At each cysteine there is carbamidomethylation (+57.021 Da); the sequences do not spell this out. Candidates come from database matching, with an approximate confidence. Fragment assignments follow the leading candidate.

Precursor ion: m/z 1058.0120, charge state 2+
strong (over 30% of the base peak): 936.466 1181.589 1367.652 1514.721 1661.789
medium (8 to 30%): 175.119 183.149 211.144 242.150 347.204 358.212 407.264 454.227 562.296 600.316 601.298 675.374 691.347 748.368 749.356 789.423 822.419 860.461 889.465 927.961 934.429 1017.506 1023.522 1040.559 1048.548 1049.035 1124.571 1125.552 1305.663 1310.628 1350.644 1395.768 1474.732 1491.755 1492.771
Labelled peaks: y1 +R 175.119; y3 +TA 347.204; y5 +SQ 562.296; y6 +L 675.374; y7 +N 789.423; y8 +A 860.461; y9 +Y 1023.522; y10 +T 1124.571; y11 +G 1181.589; y12 +E 1310.628; y13 +G 1367.652; y14 +F 1514.721; y15 +F 1661.789; y17^2 +PL 936.466; b5 454.227; b6 +F 601.298; b7 +F 748.368; b9 +GE 934.429; y14-NH3^2 749.356; y17-NH3^2 927.961; internal-PL-CO 183.149; internal-PL 211.144; internal-PLF 358.212; internal-PLFFGE 691.347
Possible sequences:
1. GGQ(+0.98)PLFFGEGTYANLSQTAR (0.95)
Calculated monoisotopic mass: 2114.0069 Da; Precursor mass error: +1.2 ppm; Share of listed intensity explained: 78%

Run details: Cleaved with trypsin. These are HCD spectra acquired on Q Exactive.